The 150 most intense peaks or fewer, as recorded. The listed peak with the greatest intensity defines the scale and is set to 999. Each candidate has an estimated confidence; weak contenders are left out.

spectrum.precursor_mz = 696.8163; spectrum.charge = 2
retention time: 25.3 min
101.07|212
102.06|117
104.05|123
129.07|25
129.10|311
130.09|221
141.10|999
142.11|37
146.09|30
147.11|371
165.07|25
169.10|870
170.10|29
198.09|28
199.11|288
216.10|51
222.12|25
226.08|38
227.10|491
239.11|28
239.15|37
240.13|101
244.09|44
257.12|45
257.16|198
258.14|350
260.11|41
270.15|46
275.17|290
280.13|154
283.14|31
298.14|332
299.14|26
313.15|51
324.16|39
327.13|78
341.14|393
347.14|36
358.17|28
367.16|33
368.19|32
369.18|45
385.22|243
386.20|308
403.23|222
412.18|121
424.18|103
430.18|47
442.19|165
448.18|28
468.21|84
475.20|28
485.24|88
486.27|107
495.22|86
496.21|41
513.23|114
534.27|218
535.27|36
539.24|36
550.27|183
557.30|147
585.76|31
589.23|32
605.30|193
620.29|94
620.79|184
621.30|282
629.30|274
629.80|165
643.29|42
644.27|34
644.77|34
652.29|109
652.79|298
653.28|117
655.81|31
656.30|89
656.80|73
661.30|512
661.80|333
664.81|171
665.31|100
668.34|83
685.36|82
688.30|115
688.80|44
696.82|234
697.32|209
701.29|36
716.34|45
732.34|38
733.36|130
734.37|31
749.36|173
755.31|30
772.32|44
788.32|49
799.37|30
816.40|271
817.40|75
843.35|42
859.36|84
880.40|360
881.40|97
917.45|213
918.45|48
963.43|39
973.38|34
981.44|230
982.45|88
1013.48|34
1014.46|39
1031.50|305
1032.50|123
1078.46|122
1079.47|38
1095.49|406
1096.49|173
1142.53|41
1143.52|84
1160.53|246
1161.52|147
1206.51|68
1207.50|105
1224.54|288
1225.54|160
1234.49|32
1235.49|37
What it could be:
#1 APENTMQAM[Oxidation]QQK (weak)
#2 APENTM[Oxidation]QAMQQK (weak)
The peaks do not settle the modification site.
Annotated peaks, taking the likeliest candidate: 101.07 is imm Q | 102.06 is imm E | 104.05 is imm M | 129.10 is y1-18 | 130.09 is y1-17 | 141.10 is a2 | 142.11 is a2 iso1 | 147.11 is y1 | 169.10 is b2 | 170.10 is b2 iso1 | 198.09 is int NT-18 | 199.11 is int PE-28 | 216.10 is int NT | 226.08 is int EN-18 | 227.10 is int PE | 244.09 is int EN | 257.12 is int QQ | 257.16 is y2-18 | 258.14 is y2-17 | 260.11 is int MQ | 270.15 is a3 | 275.17 is y2 | 280.13 is b3-18 | 298.14 is b3 | 299.14 is b3 iso1 | 341.14 is int PEN | 347.14 is int NTM | 385.22 is y3-18 | 386.20 is y3-17 | 403.23 is y3 | 412.18 is b4 | 442.19 is int PENT | 475.20 is int NTMQ | 485.24 is a5 | 486.27 is y4-64 | 495.22 is b5-18 | 496.21 is b5-17 | 513.23 is b5 | 539.24 is y9-18^2+ | 550.27 is y4 | 557.30 is y5-64 | 621.30 is y5 | 629.30 is y11-64^2+ | 629.80 is y11-64^2+ iso1 | 644.27 is b6 | 652.29 is y11-18^2+ | 652.79 is y11-17^2+ | 661.30 is y11^2+ | 661.80 is y11^2+ iso1 | 664.81 is precursor-64^2+ | 665.31 is precursor-64^2+ iso1 | 685.36 is y6-64 | 688.30 is precursor-17^2+ | 696.82 is precursor^2+ | 697.32 is precursor^2+ iso1 | 701.29 is int PENTMQ | 732.34 is y6-17 | 749.36 is y6 | 755.31 is b7-17 | 772.32 is b7 | 816.40 is y7-64 | 817.40 is y7-64 iso1 | 843.35 is b8 | 880.40 is y7 | 881.40 is y7 iso1 | 917.45 is y8-64 | 918.45 is y8-64 iso1 | 963.43 is y8-18 | 973.38 is b9-17 | 981.44 is y8 | 982.45 is y8 iso1 | 1031.50 is y9-64 | 1032.50 is y9-64 iso1 | 1078.46 is y9-17 | 1079.47 is y9-17 iso1 | 1095.49 is y9 | 1096.49 is y9 iso1 | 1160.53 is y10-64 | 1206.51 is y10-18 | 1207.50 is y10-17 | 1224.54 is y10 | 1225.54 is y10 iso1

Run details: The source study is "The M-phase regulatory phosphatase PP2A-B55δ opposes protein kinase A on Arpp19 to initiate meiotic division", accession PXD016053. The sample originates from Xenopus laevis. enzyme=trypsin. The mass spectrometer was Q Exactive Plus.